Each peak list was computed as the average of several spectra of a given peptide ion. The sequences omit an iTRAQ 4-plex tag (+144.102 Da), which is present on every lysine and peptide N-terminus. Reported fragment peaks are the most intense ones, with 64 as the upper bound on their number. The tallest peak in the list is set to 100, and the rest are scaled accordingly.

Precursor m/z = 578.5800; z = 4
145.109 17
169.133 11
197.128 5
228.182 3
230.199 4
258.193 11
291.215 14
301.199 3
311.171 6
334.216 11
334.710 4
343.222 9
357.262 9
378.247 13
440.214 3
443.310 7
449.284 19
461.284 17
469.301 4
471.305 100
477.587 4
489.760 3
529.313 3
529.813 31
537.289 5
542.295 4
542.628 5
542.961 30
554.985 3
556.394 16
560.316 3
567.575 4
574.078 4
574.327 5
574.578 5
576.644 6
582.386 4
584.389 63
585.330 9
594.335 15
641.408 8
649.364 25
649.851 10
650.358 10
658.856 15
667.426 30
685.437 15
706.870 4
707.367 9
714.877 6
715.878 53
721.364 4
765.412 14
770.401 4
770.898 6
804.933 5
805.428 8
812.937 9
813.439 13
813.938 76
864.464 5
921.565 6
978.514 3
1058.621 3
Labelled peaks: 145.109 (cleaved tag), 169.133 (internal PV-CO), 197.128 (internal PV), 230.199 (a1), 258.193 (b1), 291.215 (y1), 311.171 (internal PVN), 357.262 (b2), 378.247 (y2), 440.214 (internal PVNE), 443.310 (a3), 449.284 (y3), 461.284 (y6++), 471.305 (b3), 477.587 (y10+++), 529.813 (y7++), 542.961 (y12+++), 554.985 (b12+++), 556.394 (a4), 560.316 (y4-H2O), 574.078 (prec-H2O++++), 574.327 (prec-NH3++++), 574.578 (prec-NH3++++ M+1), 576.644 (y13+++), 584.389 (b4), 585.330 (y8-H2O++), 594.335 (y8++), 649.364 (y5), 649.851 (y9-H2O++), 650.358 (y9-H2O++ M+1), 658.856 (y9++), 667.426 (b5-H2O), 685.437 (b5), 706.870 (y10-H2O++), 707.367 (y10-NH3++), 715.878 (y10++), 765.412 (y11++), 804.933 (y12-H2O++), 805.428 (y12-NH3++), 813.938 (y12++), 864.464 (y13++), 921.565 (y6), 1058.621 (y7)
Best hit: IVNITPVNEEHKAEASK
Confidence: firm, 99%
Mods: only the fixed ones; Chemical formula: C93[13C]9H171N26[15N]3O31; Theoretical neutral mass: 2310.2909 Da; Explained intensity: 86%; Bonds covered: 15 of 16; Order not shown by the fragments: A13-E14

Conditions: The origin of the sample is Plasmodium falciparum. Fragmented using HCD.